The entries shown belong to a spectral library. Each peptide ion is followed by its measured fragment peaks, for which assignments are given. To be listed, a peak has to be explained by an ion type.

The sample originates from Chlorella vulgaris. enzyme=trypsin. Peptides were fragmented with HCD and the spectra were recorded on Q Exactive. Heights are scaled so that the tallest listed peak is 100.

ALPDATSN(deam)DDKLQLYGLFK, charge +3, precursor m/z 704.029
101.071	15	Imm-Q
120.081	92	Imm-F
129.102	61	y1-H2O
130.086	23	y1-NH3
136.076	33	Imm-Y
147.113	44	y1
157.134	100	a2
185.128	28	b2
276.170	10	y2-H2O
284.124	45	internal-PDA
294.181	39	y2
385.170	17	internal-PDAT
464.287	25	y4
627.351	23	y5
642.656	31	y17(3+)
642.989	47	y17(3+)+i
727.882	18	y12(2+)
740.438	25	y6
771.395	33	y13(2+)
815.394	16	b15-NH3(2+)
821.921	24	y14(2+)
857.437	26	y15(2+)
857.942	38	y15(2+)+i
868.494	25	y7
906.444	11	y16-NH3(2+)
914.953	29	y16(2+)
915.451	45	y16(2+)+i
963.477	18	y17(2+)
963.979	29	y17(2+)+i
981.582	23	y8
Assignment confidence: high

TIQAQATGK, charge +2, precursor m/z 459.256
101.072	23	Imm-Q
129.103	22	y1-H2O
130.087	7	y1-NH3
147.113	10	y1
187.145	100	a2
204.135	6	y2
215.140	10	b2
305.183	4	y3
328.162	3	internal-QAQ
343.186	5	y7-H2O(2+)
376.223	3	y4
575.317	6	y6
685.367	4	y7-H2O
686.354	9	y7-NH3
703.377	11	y7
Assignment confidence: very high

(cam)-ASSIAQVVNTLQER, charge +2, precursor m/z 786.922
101.071	100	a1
102.055	22	Imm-E
129.066	14	b1
175.119	67	y1
198.087	26	b2-H2O
216.098	40	b2
285.119	78	b3-H2O
398.204	66	b4-H2O
487.249	32	b5
714.376	25	b7
760.396	49	y6
859.459	81	y7
958.533	45	y8
1086.593	64	y9
1157.625	79	y10
Assignment confidence: high

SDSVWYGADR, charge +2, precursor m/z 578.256
101.071	31	internal-GA-CO
129.066	15	internal-GA
136.076	29	Imm-Y
158.092	13	y1-NH3
159.092	26	Imm-W
175.072	29	a2
175.119	71	y1
185.055	14	b2-H2O
203.066	56	b2
244.092	15	internal-GAD
272.087	77	b3-H2O
273.119	13	y2-NH3
290.098	39	b3
371.155	20	b4-H2O
418.205	51	y4
581.267	69	y5
767.347	100	y6
866.415	11	y7
953.440	11	y8
954.445	11	y8+i
Assignment confidence: very high